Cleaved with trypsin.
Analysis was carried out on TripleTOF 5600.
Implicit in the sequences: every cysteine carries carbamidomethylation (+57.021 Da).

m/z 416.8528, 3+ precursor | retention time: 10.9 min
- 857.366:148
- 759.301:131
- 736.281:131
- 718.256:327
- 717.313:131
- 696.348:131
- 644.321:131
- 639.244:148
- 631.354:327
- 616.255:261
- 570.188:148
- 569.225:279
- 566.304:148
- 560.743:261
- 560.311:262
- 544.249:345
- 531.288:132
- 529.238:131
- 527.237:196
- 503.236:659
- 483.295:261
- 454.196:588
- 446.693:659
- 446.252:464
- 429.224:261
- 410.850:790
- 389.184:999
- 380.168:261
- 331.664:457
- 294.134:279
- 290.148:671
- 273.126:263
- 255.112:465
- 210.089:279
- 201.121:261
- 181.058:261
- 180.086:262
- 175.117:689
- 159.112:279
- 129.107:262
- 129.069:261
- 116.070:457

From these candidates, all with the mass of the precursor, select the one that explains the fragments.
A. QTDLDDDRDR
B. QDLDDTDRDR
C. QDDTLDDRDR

B fits best.

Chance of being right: 99%
Fragment ions: y1 (175.12) | y2 (290.15) | y5^2 (331.66) | y6-H2O^2 (380.17) | y6^2 (389.18) | parent-H2O^3 (410.85) | y3-NH3 (429.22) | y3 (446.25) | y7^2 (446.69) | b4-H2O (454.20) | y8^2 (503.24) | y4-NH3 (544.25) | y9^2 (560.74) | b5-H2O (569.23) | y5-H2O (644.32)